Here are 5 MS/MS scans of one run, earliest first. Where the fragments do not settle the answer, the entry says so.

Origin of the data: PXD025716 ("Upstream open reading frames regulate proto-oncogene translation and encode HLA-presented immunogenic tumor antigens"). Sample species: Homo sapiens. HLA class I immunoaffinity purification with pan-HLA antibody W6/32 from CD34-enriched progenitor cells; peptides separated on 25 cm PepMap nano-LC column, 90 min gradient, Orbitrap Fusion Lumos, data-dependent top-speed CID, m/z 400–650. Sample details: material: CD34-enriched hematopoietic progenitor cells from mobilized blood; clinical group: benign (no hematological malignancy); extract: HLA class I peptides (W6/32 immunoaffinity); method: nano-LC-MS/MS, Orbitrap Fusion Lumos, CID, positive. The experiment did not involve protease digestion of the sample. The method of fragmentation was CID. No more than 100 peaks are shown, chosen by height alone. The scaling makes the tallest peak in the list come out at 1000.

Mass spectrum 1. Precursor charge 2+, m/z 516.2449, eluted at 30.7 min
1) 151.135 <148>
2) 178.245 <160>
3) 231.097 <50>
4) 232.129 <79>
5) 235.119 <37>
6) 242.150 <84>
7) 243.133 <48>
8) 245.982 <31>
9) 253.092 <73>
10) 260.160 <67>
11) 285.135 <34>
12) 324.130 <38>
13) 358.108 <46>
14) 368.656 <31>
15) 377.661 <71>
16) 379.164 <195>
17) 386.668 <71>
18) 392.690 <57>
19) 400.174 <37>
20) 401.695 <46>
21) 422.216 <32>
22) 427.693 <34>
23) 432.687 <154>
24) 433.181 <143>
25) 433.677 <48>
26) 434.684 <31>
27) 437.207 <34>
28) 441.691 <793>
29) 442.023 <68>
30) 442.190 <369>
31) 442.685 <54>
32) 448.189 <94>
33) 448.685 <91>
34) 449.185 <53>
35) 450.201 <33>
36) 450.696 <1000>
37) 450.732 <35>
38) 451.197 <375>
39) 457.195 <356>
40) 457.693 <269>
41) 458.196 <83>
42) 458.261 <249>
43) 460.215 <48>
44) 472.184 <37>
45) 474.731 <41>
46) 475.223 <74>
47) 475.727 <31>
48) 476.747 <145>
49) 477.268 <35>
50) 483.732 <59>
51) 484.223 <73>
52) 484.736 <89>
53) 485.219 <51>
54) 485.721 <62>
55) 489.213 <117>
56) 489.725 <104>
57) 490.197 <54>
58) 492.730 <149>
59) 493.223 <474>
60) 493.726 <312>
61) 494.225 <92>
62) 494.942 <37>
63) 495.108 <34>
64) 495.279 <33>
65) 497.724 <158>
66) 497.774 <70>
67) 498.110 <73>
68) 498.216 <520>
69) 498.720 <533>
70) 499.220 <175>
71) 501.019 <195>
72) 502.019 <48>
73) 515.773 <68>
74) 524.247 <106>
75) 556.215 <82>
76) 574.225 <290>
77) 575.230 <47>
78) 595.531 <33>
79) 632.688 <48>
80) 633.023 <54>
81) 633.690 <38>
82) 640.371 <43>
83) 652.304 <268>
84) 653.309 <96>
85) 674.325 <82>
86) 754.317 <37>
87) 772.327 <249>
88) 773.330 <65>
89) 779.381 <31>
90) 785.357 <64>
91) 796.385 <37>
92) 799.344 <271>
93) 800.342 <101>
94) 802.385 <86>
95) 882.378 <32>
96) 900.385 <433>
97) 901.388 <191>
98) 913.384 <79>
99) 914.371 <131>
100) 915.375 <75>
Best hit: FHDSSPTQI
Confidence: 0.70
Alternatives: something unlisted, probability 0.30
Peak labels:
y2-H2O: 242.15
y2-NH3: 243.13
y2: 260.16
b2: 285.14
b7-H2O++: 377.66
b7++: 386.67
b8-H2O++: 441.69
b8-H2O++ isotope: 442.19
b8++: 450.70
b8++ isotope: 451.20
y4: 458.26
b5-H2O: 556.22
b5: 574.23
b5 isotope: 575.23
b7-H2O: 754.32
b7: 772.33
b7 isotope: 773.33
b8-H2O: 882.38
b8: 900.39
b8 isotope: 901.39
Probably co-isolated: DHASIQM(ox)NV (2+, m/z 515.73): y2 232.13, b2 253.09, b3 324.13, y3 379.16, b5 524.25, b6 652.30, b7 799.34, b8 913.38

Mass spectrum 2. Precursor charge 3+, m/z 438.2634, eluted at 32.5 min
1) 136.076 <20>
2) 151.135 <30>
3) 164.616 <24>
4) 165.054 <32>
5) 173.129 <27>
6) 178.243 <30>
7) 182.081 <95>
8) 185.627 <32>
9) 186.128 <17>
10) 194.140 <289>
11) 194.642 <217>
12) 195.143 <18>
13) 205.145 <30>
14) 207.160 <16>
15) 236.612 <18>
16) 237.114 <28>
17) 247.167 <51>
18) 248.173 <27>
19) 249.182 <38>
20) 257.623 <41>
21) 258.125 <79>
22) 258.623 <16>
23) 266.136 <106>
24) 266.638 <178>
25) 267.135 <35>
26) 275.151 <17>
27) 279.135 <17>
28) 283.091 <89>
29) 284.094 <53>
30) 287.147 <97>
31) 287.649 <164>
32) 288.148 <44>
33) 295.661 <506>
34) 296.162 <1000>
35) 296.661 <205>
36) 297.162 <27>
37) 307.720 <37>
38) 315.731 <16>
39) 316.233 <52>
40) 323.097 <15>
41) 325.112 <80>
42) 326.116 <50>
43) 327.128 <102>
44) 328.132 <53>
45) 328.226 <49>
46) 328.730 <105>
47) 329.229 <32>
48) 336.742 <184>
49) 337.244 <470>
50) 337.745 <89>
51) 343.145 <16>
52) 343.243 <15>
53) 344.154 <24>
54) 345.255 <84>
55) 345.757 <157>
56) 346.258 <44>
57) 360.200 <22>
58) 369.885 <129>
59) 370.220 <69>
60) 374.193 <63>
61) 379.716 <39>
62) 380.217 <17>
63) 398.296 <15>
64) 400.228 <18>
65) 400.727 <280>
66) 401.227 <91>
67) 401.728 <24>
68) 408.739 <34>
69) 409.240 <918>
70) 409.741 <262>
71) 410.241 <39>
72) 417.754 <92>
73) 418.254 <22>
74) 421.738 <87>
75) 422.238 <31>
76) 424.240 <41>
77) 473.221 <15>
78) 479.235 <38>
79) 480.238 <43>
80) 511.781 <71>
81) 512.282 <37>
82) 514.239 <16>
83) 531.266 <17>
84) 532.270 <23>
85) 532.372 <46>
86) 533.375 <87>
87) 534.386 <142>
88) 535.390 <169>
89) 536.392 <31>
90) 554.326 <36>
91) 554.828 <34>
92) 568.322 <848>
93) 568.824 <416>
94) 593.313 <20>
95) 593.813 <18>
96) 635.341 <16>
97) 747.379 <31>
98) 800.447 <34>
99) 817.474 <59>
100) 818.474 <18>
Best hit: not identified

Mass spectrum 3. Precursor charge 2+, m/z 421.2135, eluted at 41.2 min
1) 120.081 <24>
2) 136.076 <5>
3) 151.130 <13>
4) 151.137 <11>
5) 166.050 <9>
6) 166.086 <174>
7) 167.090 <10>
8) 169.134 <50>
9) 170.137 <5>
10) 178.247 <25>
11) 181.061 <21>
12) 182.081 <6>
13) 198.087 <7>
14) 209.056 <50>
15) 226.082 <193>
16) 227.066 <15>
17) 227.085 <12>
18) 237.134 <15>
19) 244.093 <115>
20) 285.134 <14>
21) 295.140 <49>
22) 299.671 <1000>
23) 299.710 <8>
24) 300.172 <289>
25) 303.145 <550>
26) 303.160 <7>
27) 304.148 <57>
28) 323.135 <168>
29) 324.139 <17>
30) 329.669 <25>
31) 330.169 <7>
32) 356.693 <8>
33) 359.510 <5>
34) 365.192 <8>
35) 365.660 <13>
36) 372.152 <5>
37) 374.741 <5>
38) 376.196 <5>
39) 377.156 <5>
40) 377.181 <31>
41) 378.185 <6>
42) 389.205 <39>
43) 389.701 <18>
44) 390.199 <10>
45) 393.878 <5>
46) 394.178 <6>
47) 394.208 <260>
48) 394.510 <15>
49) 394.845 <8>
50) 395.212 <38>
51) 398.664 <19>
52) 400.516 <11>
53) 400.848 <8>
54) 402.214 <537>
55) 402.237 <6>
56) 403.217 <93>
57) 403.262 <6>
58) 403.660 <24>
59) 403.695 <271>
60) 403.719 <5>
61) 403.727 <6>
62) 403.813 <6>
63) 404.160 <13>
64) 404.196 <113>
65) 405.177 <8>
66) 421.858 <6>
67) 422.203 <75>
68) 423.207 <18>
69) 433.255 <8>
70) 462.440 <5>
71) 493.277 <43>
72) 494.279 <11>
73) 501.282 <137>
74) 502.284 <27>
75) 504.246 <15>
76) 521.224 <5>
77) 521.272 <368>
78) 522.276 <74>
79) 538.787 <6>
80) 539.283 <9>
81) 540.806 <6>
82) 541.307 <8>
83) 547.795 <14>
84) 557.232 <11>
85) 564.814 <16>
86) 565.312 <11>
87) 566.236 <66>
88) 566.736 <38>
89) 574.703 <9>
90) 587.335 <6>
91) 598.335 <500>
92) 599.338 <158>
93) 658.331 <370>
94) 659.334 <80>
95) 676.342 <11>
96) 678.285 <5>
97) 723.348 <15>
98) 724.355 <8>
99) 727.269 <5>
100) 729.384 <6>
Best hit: no peptide assigned

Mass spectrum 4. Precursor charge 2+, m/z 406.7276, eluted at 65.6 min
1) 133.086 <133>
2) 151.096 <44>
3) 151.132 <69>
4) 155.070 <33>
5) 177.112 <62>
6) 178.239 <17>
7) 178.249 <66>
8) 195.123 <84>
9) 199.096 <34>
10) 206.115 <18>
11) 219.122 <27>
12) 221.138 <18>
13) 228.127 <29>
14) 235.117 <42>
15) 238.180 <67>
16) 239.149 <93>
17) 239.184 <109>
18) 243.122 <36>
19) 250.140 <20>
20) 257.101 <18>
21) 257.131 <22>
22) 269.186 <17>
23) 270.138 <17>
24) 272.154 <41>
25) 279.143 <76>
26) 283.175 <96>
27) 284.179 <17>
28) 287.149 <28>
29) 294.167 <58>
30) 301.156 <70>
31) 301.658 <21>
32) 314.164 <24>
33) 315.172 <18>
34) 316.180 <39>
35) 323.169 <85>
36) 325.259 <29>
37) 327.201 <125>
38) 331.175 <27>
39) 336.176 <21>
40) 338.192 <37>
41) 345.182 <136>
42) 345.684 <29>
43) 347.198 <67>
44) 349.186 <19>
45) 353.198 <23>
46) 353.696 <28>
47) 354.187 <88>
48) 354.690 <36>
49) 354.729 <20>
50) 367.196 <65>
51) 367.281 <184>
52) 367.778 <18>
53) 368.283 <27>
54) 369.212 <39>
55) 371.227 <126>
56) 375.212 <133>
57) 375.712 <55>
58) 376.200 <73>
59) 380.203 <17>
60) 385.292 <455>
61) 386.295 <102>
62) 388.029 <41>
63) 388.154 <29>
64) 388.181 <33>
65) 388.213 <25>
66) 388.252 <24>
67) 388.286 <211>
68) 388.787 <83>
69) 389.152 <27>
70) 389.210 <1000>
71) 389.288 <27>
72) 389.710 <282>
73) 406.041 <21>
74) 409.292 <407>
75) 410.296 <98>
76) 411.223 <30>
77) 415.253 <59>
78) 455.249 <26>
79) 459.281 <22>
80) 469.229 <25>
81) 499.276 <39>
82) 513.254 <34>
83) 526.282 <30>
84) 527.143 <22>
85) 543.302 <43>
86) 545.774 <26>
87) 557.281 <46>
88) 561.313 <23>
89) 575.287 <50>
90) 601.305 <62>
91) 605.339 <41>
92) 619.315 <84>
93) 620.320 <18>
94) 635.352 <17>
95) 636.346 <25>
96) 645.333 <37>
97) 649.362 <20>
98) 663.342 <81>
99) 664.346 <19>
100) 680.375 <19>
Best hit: unassigned

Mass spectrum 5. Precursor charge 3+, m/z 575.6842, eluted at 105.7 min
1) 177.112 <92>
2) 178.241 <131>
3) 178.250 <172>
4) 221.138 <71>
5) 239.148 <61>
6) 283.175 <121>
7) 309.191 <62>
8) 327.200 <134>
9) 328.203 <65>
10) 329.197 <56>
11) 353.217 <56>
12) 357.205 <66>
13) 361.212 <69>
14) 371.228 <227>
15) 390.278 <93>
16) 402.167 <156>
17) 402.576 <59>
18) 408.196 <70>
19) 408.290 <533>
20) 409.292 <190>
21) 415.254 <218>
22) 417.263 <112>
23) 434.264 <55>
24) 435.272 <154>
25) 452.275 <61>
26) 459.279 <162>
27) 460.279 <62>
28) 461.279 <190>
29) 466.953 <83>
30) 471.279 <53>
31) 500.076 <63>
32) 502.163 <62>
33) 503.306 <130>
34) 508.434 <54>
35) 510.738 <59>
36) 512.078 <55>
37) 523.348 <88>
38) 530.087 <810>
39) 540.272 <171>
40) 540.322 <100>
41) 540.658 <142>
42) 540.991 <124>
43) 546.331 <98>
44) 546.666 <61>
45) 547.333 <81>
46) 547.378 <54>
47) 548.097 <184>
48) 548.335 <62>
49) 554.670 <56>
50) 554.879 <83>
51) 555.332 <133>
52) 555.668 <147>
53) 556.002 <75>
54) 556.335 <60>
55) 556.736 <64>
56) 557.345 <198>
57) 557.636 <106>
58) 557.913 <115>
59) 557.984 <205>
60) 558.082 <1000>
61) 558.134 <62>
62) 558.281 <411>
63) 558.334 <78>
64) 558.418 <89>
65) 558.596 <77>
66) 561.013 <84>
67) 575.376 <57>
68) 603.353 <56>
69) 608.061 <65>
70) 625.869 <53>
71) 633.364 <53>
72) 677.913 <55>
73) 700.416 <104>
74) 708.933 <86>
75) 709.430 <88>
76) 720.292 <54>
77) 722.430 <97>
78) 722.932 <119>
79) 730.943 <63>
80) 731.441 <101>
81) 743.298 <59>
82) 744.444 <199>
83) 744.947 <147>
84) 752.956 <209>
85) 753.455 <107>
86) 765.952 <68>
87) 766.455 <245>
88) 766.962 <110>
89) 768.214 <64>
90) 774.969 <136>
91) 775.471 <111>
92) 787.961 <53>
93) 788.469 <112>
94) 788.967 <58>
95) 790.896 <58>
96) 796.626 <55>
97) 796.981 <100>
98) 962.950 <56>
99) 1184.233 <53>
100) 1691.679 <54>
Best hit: no confident match